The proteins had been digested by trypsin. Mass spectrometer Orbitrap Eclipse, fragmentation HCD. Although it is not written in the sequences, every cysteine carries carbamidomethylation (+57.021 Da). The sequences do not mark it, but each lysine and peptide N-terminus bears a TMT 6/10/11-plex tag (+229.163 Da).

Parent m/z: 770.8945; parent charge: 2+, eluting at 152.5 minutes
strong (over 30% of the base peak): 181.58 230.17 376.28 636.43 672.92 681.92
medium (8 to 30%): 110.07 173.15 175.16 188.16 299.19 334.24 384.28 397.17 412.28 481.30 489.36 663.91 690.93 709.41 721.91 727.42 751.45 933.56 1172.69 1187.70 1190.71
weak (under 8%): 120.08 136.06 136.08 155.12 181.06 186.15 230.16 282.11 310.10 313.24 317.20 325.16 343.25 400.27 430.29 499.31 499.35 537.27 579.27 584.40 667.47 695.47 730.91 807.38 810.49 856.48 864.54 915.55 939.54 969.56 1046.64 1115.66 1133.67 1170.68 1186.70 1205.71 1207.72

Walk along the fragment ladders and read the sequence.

Precursor m/z = 770.8945, charge = 2+, neutral mass = 1539.774 Da.

y ladder from the C-terminus, baseline water + proton = 19.018:
y1 376.28: +357.26 = K(+229.16)
y2 489.36: +113.08 = L/I
y3 636.43: +147.07 = F
y4 751.45: +115.02 = D
y5 864.54: +113.09 = L/I
From the last y ion to the whole peptide (MH+): 676.24 = an unread stretch

These singly charged ions give only part of the sequence: [676.24]LDFLK. Read L as L or I.

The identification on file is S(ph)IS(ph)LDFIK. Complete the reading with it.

676.24: (tmt)-S(ph)IS(ph), 676.244 by calculation
Whole peptide: calculated 1539.776 Da, measured 1539.774.

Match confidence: 0.99
Fragment annotation:
- imm F, 120.08
- whole tag, 230.17
- y1, 376.28
- b1, 397.17
- b2-H3PO4, 412.28
- y2, 489.36
- b3-H3PO4, 579.27
- y3, 636.43
- precursor-H3PO4++, 721.91
- y4, 751.45
- b5-H3PO4, 807.38
- y5, 864.54
- y6-H3PO4, 933.56
- y7-H3PO4, 1046.64